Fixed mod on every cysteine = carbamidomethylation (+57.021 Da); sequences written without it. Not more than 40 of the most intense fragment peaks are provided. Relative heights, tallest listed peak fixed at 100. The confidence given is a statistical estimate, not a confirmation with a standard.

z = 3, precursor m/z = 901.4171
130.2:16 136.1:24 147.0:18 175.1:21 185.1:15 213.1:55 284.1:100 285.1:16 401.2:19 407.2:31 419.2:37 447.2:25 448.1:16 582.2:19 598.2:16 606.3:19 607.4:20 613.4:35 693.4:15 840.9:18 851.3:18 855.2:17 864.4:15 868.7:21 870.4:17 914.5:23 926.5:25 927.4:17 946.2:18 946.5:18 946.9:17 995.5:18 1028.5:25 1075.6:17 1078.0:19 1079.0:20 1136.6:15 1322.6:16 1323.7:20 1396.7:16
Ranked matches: {"MAPDAYYTTDIGQHQM[Oxidation]WAAQFLK": "toss-up, 50%", "M[Oxidation]APDAYYTTDIGQHQMWAAQFLK": "long shot, 10%"}
Fragment annotation for the leading candidate:
136.1 immonium Y
147.0 y1+
175.1 a2+
185.1 b2-H2O+
407.2 y3+
606.3 y5+
946.2 y16++
1075.6 b19-H2O++

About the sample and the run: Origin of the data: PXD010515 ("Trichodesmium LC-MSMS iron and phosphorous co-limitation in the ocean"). Species: Trichodesmium erythraeum IMS101. Conditions of this sample: strain: IMS101. The sample was digested using trypsin. Spectra from Orbitrap Fusion. Expect fragment mass errors of up to 0.5 m/z.